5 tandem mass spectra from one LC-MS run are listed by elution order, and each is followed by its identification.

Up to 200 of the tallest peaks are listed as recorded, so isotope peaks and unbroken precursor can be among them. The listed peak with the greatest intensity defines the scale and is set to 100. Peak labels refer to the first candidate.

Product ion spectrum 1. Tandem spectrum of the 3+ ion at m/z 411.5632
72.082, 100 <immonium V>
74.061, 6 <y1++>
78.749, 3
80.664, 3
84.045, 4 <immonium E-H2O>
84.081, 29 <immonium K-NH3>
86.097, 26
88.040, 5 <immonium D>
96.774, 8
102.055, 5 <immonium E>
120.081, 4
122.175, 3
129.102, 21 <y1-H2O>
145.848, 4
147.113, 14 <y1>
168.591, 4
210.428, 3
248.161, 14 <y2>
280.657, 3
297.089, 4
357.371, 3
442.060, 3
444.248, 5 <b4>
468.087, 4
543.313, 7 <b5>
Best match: KVDTVVEDVTK (confidence 90%)

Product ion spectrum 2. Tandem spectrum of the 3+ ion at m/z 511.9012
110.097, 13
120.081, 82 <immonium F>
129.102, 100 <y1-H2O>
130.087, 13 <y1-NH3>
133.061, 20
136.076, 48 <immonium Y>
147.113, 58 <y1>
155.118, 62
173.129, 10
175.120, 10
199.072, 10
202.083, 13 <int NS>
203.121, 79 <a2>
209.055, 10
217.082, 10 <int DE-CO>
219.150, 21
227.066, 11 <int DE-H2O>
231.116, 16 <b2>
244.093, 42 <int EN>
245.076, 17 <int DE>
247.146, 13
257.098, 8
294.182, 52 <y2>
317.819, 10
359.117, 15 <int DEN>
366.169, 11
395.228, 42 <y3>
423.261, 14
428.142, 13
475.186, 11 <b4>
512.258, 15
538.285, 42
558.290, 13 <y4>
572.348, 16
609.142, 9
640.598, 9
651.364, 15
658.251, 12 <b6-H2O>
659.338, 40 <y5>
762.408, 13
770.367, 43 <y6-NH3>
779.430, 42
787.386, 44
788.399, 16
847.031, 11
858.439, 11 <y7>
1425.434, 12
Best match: VMDENSAQTYTFK (confidence 99%)

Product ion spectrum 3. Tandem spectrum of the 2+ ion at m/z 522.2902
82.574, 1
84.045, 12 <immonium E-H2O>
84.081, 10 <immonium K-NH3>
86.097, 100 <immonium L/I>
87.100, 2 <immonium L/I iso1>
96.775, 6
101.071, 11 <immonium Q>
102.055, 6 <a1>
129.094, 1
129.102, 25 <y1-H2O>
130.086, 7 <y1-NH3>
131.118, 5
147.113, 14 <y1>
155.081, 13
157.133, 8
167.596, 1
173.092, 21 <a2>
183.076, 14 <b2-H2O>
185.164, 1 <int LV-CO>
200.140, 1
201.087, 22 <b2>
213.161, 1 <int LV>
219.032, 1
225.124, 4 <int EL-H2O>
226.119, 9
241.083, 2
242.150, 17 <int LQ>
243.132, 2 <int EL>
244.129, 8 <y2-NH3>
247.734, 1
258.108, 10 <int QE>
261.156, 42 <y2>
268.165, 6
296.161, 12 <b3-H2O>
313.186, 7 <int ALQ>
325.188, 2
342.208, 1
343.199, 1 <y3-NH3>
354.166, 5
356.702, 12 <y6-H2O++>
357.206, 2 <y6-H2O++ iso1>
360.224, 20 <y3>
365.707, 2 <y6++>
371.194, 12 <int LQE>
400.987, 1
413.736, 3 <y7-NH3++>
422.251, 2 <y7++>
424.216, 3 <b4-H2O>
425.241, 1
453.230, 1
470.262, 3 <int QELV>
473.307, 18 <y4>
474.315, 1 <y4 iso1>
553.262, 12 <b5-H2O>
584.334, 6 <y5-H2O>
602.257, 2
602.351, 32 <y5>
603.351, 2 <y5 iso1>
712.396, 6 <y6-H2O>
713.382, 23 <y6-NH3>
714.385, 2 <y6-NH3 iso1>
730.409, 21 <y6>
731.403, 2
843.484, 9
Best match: EALQELVNK (confidence 99%)

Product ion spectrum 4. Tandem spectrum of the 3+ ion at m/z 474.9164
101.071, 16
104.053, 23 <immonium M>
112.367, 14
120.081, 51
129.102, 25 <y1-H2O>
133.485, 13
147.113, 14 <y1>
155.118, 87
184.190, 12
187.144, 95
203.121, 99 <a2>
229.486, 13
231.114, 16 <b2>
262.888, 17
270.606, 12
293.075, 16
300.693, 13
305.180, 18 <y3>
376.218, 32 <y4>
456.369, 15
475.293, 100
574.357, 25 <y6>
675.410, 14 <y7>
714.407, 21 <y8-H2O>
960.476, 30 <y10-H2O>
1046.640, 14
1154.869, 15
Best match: VMTLDMGTVVAGTK (confidence 90%)

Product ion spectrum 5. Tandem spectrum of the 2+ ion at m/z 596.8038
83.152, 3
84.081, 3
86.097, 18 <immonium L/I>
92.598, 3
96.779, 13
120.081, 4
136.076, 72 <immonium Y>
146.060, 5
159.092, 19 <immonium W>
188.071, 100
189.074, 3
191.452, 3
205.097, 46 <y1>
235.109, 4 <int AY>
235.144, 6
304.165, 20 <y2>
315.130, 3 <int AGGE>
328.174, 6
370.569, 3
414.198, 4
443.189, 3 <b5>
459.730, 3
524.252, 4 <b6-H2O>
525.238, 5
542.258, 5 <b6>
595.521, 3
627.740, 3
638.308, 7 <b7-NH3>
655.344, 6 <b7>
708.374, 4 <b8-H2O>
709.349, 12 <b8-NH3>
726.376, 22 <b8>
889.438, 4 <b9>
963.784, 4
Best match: QAGGEVLAYVW (confidence 99%)

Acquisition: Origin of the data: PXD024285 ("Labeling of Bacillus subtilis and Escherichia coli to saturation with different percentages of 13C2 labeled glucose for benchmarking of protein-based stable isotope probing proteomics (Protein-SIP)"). Organisms in this study: Escherichia coli and Bacillus subtilis subsp. subtilis 6051-HGW. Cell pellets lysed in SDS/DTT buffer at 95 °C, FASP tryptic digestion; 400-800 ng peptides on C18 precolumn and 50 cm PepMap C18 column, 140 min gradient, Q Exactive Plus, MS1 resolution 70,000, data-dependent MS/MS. Conditions of this sample: strain: ATCC 6051; material: cells; medium: Bacillus minimal medium with glucose; treatment: glucose-2-13C labeling; dose: 0% 13C2 glucose (natural abundance). Protein cleavage by trypsin. Instrument used: Q Exactive Plus. Fragmentation used: HCD.